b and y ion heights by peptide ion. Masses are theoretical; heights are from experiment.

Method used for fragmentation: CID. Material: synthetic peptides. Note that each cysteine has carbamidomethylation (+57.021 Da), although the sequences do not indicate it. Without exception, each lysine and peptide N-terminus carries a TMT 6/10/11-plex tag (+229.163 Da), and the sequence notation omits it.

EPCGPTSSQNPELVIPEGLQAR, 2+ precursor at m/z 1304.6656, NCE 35
456.266 : 2 b2
544.320 : 17 y5
612.851 : 1 y11++
616.296 : 5 b3
673.363 : 6 y6
718.399 : 1 y13++
770.416 : 100 y7
825.944 : 1 y15++
869.460 : 1 y16++
871.418 : 4 b6
883.500 : 46 y8
958.450 : 6 b7
982.568 : 19 y9
997.021 : 3 y19++
1045.482 : 5 b8
1077.036 : 2 y20++
1095.652 : 23 y10
1125.563 : 26 y21++
1173.541 : 11 b9
1224.695 : 5 y11
1287.584 : 20 b10
1321.747 : 48 y12
1384.636 : 2 b11
1435.790 : 13 y13
1513.679 : 13 b12
1563.849 : 4 y14
1626.763 : 16 b13
1650.881 : 9 y15
1725.832 : 29 b14
1737.913 : 7 y16
1838.961 : 37 y17
1936.013 : 5 y18
1993.035 : 6 y19

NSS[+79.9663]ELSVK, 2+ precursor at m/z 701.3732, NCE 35
344.213 : 16 b1
376.276 : 100 y1
402.755 : 8 y5++
431.245 : 15 b2
475.344 : 57 y2
486.254 : 4 y6++
529.770 : 10 y7++
562.376 : 60 y3
598.244 : 14 b3
675.460 : 78 y4
727.286 : 7 b4
804.503 : 86 y5
840.370 : 40 b5
927.402 : 8 b6
971.501 : 14 y6
1026.471 : 15 b7
1058.533 : 7 y7

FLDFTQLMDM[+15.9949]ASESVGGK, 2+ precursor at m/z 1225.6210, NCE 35
376.276 : 8 y1
377.239 : 8 b1
490.319 : 50 y3
589.387 : 17 y4
605.350 : 100 b3
676.419 : 42 y5
752.418 : 25 b4
805.462 : 17 y6
853.466 : 25 b5
892.494 : 33 y7
963.531 : 33 y8
981.524 : 50 b6
1094.608 : 58 b7
1110.566 : 50 y9
1225.593 : 17 y10
1340.676 : 100 b9
1356.634 : 25 y11
1469.718 : 17 y12
1487.711 : 8 b10
1558.748 : 8 b11
1698.824 : 8 y14
1774.823 : 8 b13
1845.892 : 25 y15
1960.923 : 8 y16

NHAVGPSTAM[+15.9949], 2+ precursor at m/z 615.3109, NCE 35
237.090 : 6 y2
338.138 : 6 y3
344.213 : 4 b1
354.703 : 4 b5++
403.230 : 6 b6++
425.170 : 2 y4
443.708 : 1 y9++
446.746 : 10 b7++
481.272 : 16 b2
497.269 : 17 b8++
522.223 : 20 y5
532.788 : 69 b9++
552.309 : 44 b3
579.244 : 79 y6
651.378 : 100 b4
678.313 : 21 y7
708.399 : 34 b5
749.350 : 9 y8
805.452 : 4 b6
886.409 : 2 y9
892.484 : 11 b7
993.531 : 8 b8
1064.569 : 27 b9

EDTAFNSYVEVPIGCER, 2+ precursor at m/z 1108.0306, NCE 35
359.213 : 5 b1
464.192 : 2 y3
474.240 : 31 b2
521.214 : 8 y4
575.287 : 12 b3
634.298 : 2 y5
646.325 : 16 b4
731.350 : 100 y6
793.393 : 15 b5
830.419 : 44 y7
907.436 : 15 b6
928.928 : 1 y16++
959.461 : 20 y8
994.468 : 11 b7
1058.530 : 25 y9
1157.531 : 14 b8
1221.593 : 10 y10
1256.600 : 18 b9
1308.625 : 12 y11
1385.642 : 51 b10
1422.668 : 15 y12
1484.711 : 60 b11
1569.737 : 14 y13
1640.774 : 7 y14
1694.848 : 3 b13
1741.821 : 20 y15
1856.848 : 6 y16

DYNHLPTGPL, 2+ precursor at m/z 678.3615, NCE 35
229.155 : 6 y2
286.176 : 7 y3
345.197 : 2 b1
387.224 : 2 y4
436.727 : 10 b5++
484.277 : 61 y5
485.253 : 14 b6++
535.777 : 6 b7++
564.288 : 6 b8++
597.361 : 9 y6
612.814 : 3 b9++
622.303 : 8 b3
734.420 : 1 y7
759.362 : 25 b4
872.446 : 100 b5
1070.547 : 1 b7
1127.568 : 4 b8

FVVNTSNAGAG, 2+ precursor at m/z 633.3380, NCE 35
275.135 : 17 y4
476.210 : 50 y6
575.375 : 100 b3
577.258 : 17 y7
689.418 : 50 b4
691.301 : 33 y8
790.369 : 50 y9
877.498 : 33 b6
991.541 : 50 b7
1062.578 : 67 b8

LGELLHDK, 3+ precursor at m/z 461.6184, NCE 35
314.684 : 100 y3++
371.226 : 7 y4++
376.276 : 37 y1
427.768 : 15 y5++
446.776 : 27 b6++
491.303 : 82 y2
492.290 : 12 y6++
504.290 : 21 b7++
520.801 : 2 y7++
529.318 : 22 b3
628.362 : 30 y3
642.402 : 37 b4
741.446 : 1 y4
755.486 : 73 b5

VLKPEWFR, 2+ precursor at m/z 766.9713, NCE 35
322.187 : 2 y2
329.239 : 21 b1
442.323 : 14 b2
448.820 : 2 b4++
508.267 : 68 y3
513.342 : 12 b5++
546.314 : 7 y6++
602.856 : 19 y7++
606.381 : 14 b6++
637.309 : 2 y4
679.915 : 27 b7++
734.362 : 100 y5
799.581 : 58 b3
896.633 : 1 b4
1025.676 : 62 b5
1091.620 : 24 y6
1204.704 : 47 y7
1211.755 : 5 b6
1358.824 : 23 b7

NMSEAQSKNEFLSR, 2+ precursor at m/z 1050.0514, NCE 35
344.213 : 35 b1
375.235 : 6 y3
475.254 : 33 b2
522.303 : 56 y4
562.286 : 31 b3
605.343 : 4 y8++
651.346 : 12 y5
667.861 : 10 b8++
669.372 : 6 y9++
691.328 : 69 b4
704.891 : 60 y10++
724.882 : 15 b9++
762.365 : 33 b5
765.389 : 29 y6
769.412 : 10 y11++
789.403 : 52 b10++
812.928 : 27 y12++
862.938 : 81 b11++
878.448 : 42 y13++
890.424 : 58 b6
919.480 : 44 b12++
962.996 : 100 b13++
977.456 : 15 b7
1122.647 : 25 y7
1209.679 : 65 y8
1334.714 : 15 b8
1337.737 : 29 y9
1408.775 : 81 y10
1448.757 : 21 b9
1537.817 : 23 y11
1577.799 : 50 b10
1624.849 : 44 y12
1724.868 : 15 b11
1755.890 : 21 y13
1837.952 : 15 b12
1924.984 : 38 b13

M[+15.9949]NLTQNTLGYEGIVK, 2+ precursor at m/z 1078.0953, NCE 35
376.276 : 50 y1
475.344 : 25 y2
645.450 : 75 y4
774.492 : 25 y5
994.577 : 100 y7
1048.529 : 75 b7
1107.661 : 25 y8
1161.614 : 25 b8
1208.709 : 25 y9
1322.752 : 25 y10
1510.741 : 25 b11
1551.858 : 25 y12
1779.915 : 25 b14

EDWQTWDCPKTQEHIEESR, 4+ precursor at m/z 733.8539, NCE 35
262.151 : 14 y2
359.213 : 3 b1
376.848 : 1 y9+++
385.693 : 5 y6++
391.194 : 4 y3
450.215 : 1 y7++
474.240 : 22 b2
495.933 : 1 y10+++
520.236 : 17 y4
528.284 : 11 y11+++
564.768 : 2 y9++
581.628 : 24 y12+++
619.970 : 7 y13+++
633.320 : 20 y5
660.319 : 14 b3
681.997 : 20 y14+++
715.679 : 10 y15+++
743.397 : 4 y10++
758.365 : 9 y16+++
767.365 : 14 b14+++
770.379 : 15 y6
788.378 : 24 b4
791.923 : 36 y11++
805.060 : 18 b15+++
820.392 : 18 y17+++
848.074 : 22 b16+++
858.734 : 1 y18+++
871.938 : 37 y12++
889.425 : 26 b5
891.088 : 100 b17+++
899.422 : 12 y7
902.940 : 7 b10++
920.099 : 8 b18+++
929.452 : 62 y13++
953.464 : 5 b11++
1017.493 : 6 b12++
1022.491 : 36 y14++
1027.480 : 3 y8
1073.015 : 33 y15++
1075.505 : 4 b6
1082.015 : 19 b13++
1128.528 : 4 y9
1150.544 : 1 b14++
1190.532 : 20 b7
1350.562 : 3 b8

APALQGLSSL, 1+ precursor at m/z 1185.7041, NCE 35
398.260 : 3 b2
469.297 : 22 b3
582.381 : 38 b4
604.330 : 5 y6
710.440 : 67 b5
717.414 : 4 y7
767.461 : 54 b6
880.545 : 100 b7
885.504 : 89 y9
967.577 : 72 b8
1054.609 : 50 b9